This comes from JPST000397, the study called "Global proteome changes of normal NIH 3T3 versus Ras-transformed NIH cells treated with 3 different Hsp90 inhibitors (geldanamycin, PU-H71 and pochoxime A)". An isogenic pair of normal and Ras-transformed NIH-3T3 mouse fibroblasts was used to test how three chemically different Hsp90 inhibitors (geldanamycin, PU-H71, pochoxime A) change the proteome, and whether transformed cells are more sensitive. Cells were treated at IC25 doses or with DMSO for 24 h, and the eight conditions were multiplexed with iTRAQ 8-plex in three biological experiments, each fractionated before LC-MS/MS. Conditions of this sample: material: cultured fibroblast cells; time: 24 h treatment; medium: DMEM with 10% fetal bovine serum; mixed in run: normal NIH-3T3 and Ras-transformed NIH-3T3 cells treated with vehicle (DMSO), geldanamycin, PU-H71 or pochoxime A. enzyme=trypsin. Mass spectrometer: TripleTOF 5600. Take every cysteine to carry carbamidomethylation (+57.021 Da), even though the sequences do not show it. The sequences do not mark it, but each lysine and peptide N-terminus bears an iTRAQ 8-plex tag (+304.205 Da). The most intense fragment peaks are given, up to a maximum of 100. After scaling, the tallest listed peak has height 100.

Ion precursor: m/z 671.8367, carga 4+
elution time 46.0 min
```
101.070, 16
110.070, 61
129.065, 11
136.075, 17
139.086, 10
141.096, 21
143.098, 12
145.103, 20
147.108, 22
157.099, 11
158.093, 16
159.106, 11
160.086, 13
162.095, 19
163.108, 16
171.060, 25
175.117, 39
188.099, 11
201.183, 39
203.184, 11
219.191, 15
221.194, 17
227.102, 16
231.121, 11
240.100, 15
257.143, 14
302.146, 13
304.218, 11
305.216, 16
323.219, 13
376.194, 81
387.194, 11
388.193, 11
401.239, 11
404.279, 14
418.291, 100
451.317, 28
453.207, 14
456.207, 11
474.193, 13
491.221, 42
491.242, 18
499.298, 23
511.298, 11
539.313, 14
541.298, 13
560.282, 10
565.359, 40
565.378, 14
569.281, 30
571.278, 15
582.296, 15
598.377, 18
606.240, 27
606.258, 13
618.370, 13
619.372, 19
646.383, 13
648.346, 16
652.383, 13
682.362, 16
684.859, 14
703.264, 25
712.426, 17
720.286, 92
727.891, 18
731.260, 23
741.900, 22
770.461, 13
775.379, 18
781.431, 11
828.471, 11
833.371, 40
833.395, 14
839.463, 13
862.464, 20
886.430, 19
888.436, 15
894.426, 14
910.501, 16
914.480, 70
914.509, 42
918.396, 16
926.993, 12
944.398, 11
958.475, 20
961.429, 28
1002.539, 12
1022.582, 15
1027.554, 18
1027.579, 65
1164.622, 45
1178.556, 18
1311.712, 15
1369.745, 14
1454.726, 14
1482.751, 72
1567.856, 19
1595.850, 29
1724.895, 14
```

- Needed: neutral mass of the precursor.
  2683.318 Da, i.e. (m/z − 1.00728) × 4.

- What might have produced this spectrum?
  1) IFFSDIHFGNIQQINDDGSGR | confident, 99%

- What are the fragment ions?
  175.12 -> y(1), 160.09 -> y(3)^2, 376.19 -> y(4), 491.22 -> y(5), 606.24 -> y(6), 720.29 -> y(7), 833.37 -> y(8), 961.43 -> y(9), 418.29 -> b(1), 565.36 -> b(2), 712.43 -> b(3), 914.48 -> b(5), 1027.58 -> b(6), 1164.62 -> b(7), 1311.71 -> b(8), 684.86 -> b(9)^2, 1482.75 -> b(10), 741.90 -> b(10)^2, 1595.85 -> b(11), 862.46 -> b(12)^2, 158.09 -> y(1)-NH3, 302.15 -> y(3)-NH3, 474.19 -> y(5)-NH3, 703.26 -> y(7)-NH3, 944.40 -> y(9)-NH3, 1567.86 -> a(11), 453.21 -> internal SDIH, 101.07 -> Q immonium, 110.07 -> H immonium

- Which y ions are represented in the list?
  y1, y3, y4, y5, y6, y7, y8 and y9.